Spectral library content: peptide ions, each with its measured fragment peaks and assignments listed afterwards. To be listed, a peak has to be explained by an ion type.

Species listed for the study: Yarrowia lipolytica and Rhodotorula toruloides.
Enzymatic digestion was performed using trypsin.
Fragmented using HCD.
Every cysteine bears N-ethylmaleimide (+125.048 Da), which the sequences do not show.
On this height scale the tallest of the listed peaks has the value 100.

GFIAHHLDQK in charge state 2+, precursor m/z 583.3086
m/z 110.070 (I 11.7) (immonium H)
m/z 120.080 (I 18.2) (immonium F)
m/z 129.101 (I 23.8) (y1-H2O)
m/z 130.085 (I 8.5) (y1-NH3)
m/z 147.112 (I 20.4) (y1)
m/z 177.101 (I 44.8) (a2)
m/z 205.096 (I 29.0) (b2)
m/z 251.150 (I 3.3) (HL internal)
m/z 257.160 (I 37.2) (y2-H2O)
m/z 258.144 (I 51.8) (y2-NH3)
m/z 275.123 (I 6.3) (HH internal)
m/z 275.170 (I 49.2) (y2)
m/z 318.180 (I 34.6) (b3)
m/z 322.184 (I 3.3) (IAH internal)
m/z 346.160 (I 5.3) (AHH internal)
m/z 366.178 (I 10.4) (HLD internal)
m/z 389.207 (I 23.3) (y6++)
m/z 390.197 (I 20.5) (y3)
m/z 424.721 (I 24.8) (y7++)
m/z 446.226 (I 9.6) (b8++)
m/z 459.242 (I 9.1) (IAHH internal)
m/z 472.257 (I 5.6) (y8-H2O++)
m/z 481.262 (I 38.6) (y8++)
m/z 498.281 (I 14.3) (a5)
m/z 503.233 (I 13.2) (HHLD internal)
m/z 510.254 (I 15.8) (b9++)
m/z 526.275 (I 26.1) (b5)
m/z 554.795 (I 5.3) (y9++)
m/z 574.795 (I 23.6) (precursor-NH3++)
m/z 622.326 (I 6.2) (y5-H2O)
m/z 635.339 (I 7.0) (a6)
m/z 640.340 (I 47.8) (y5)
m/z 663.336 (I 18.3) (b6)
m/z 760.374 (I 5.5) (y6-NH3)
m/z 776.418 (I 17.3) (b7)
m/z 777.400 (I 57.8) (y6)
m/z 830.422 (I 5.3) (y7-H2O)
m/z 848.435 (I 63.5) (y7)
m/z 891.445 (I 100.0) (b8)
m/z 961.518 (I 20.5) (y8)
m/z 991.504 (I 4.4) (a9)
m/z 1019.496 (I 22.9) (b9)
Probability: 99%

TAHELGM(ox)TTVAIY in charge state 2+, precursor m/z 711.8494
m/z 110.071 (I 5.0) (immonium H)
m/z 136.075 (I 8.8) (immonium Y)
m/z 157.133 (I 21.0) (AI-CO internal)
m/z 182.080 (I 16.2) (y1)
m/z 185.127 (I 9.3) (AI internal)
m/z 295.164 (I 22.0) (y2)
m/z 439.188 (I 4.8) (b4)
m/z 470.713 (I 45.1) (b9-H2O++)
m/z 479.718 (I 16.3) (b9++)
m/z 520.247 (I 57.1) (b10-H2O++)
m/z 529.251 (I 18.2) (b10++)
m/z 552.277 (I 9.3) (b5)
m/z 555.765 (I 31.7) (b11-H2O++)
m/z 564.770 (I 21.5) (b11++)
m/z 609.303 (I 4.7) (b6)
m/z 756.333 (I 11.1) (b7)
m/z 857.380 (I 7.5) (b8)
m/z 940.414 (I 23.2) (b9-H2O)
m/z 958.428 (I 11.6) (b9)
m/z 1039.487 (I 21.4) (b10-H2O)
m/z 1057.494 (I 18.8) (b10)
m/z 1064.533 (I 12.0) (b11-CH4SO)
m/z 1110.515 (I 5.9) (b11-H2O)
m/z 1128.534 (I 100.0) (b11)
m/z 1241.614 (I 9.4) (b12)
Probability: 99%

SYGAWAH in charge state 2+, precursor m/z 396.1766
m/z 110.070 (I 16.6) (immonium H)
m/z 136.075 (I 25.0) (immonium Y)
m/z 156.076 (I 46.6) (y1)
m/z 159.091 (I 14.4) (immonium W)
m/z 209.102 (I 9.6) (y2-H2O)
m/z 221.091 (I 1.5) (YG internal)
m/z 223.107 (I 100.0) (a2)
m/z 227.113 (I 18.6) (y2)
m/z 251.102 (I 4.8) (b2)
m/z 258.122 (I 1.7) (AW internal)
m/z 308.122 (I 3.1) (b3)
m/z 315.144 (I 10.2) (GAW internal)
m/z 386.182 (I 5.1) (GAWA internal)
m/z 413.191 (I 5.5) (y3)
m/z 484.231 (I 2.2) (y4)
m/z 541.251 (I 23.1) (y5)
Probability: 99%